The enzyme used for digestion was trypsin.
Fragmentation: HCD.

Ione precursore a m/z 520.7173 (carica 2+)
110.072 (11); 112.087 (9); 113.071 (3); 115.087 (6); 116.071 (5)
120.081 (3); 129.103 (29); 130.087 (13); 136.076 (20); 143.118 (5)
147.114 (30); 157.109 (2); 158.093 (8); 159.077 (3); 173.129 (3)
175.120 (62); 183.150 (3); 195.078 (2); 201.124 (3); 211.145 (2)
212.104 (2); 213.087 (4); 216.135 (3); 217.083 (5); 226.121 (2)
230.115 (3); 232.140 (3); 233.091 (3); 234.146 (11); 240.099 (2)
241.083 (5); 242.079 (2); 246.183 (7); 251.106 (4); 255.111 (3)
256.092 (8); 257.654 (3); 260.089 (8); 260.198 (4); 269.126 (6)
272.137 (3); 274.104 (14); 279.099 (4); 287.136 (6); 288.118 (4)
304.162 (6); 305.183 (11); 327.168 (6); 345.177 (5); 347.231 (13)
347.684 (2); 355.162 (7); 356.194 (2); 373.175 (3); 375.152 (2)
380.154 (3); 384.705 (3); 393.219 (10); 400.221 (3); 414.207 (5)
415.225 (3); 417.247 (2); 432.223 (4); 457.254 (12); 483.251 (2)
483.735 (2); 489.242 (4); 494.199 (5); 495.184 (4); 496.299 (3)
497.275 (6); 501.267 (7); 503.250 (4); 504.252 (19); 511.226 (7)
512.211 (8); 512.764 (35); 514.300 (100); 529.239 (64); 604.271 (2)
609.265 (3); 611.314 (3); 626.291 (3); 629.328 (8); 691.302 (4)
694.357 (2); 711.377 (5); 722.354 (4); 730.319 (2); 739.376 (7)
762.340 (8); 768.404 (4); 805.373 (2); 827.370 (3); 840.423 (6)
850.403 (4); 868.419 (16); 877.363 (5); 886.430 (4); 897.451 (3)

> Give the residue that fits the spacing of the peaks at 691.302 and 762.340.
The two peaks differ by 71.038; this matches alanine (A), residue mass 71.037.

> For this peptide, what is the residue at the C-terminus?
R, that is, arginine.

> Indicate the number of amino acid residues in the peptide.
It has 9 residues.

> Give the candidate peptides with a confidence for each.
YDASDEANR (almost certain, 99%)

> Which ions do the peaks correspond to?
- 112.09: Imm-R-NH3
- 136.08: Imm-Y
- 157.11: y1-H2O
- 158.09: y1-NH3
- 175.12: y1
- 251.11: a2
- 272.14: y2-NH3
- 279.10: b2
- 489.24: y4
- 512.21: precursor-NH3^2
- 604.27: y5
- 691.30: y6
- 762.34: y7
- 877.36: y8

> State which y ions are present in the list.
y1, y4, y5, y6, y7 and y8.

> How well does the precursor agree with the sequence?
The m/z calculates to 520.7176, so the error is -0.6 ppm.

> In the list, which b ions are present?
b2.